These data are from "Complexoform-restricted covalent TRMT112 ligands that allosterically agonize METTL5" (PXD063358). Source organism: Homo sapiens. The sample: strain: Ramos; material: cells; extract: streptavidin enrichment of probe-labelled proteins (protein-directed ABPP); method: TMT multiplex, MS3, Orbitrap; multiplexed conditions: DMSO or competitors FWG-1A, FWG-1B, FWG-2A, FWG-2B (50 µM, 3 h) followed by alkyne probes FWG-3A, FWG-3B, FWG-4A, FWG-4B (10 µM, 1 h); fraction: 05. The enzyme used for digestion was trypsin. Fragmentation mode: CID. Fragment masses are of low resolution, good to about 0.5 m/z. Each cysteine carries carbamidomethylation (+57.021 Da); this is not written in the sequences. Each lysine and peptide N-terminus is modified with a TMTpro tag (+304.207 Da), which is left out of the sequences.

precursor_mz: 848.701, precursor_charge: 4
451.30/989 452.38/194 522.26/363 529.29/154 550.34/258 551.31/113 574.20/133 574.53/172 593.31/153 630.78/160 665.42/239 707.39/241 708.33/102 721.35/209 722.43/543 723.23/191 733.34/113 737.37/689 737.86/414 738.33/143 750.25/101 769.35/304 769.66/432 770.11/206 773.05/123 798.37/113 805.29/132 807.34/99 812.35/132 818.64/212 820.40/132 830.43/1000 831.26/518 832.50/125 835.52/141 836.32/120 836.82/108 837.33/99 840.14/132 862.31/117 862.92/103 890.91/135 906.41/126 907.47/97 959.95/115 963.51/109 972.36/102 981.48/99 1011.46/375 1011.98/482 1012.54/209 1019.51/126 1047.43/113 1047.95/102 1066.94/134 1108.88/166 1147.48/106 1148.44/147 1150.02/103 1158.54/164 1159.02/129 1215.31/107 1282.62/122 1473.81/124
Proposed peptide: EEAVAEDVLNVDAWQDGAVLQIGDVK (90%)
Elemental formula: C137[13C]14H241N33[15N]4O50 | Explained intensity: 39% | Bonds covered: 13 of 25 | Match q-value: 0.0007 | Source protein: 2',5'-phosphodiesterase 12 (PDE12, Q6L8Q7) | Organism: Homo sapiens | Residues the ladder does not order: E1-V4, A5-V8, N10-V11, D12-A13, W14-A18
Assigned peaks: y1 at 451.30; y1 M+1 at 452.38; y2 at 550.34; y2 M+1 at 551.31; y3 at 665.42; y4 at 722.43; b4 at 733.34; b11^2 at 737.37; b13^2 at 830.43; y5 at 835.52; y15^2 at 959.95; y6 at 963.51; y17^2 at 1066.94; b18^2 at 1108.88; b8 at 1147.48; b19^2 at 1158.54; b20^2 at 1215.31; b11 at 1473.81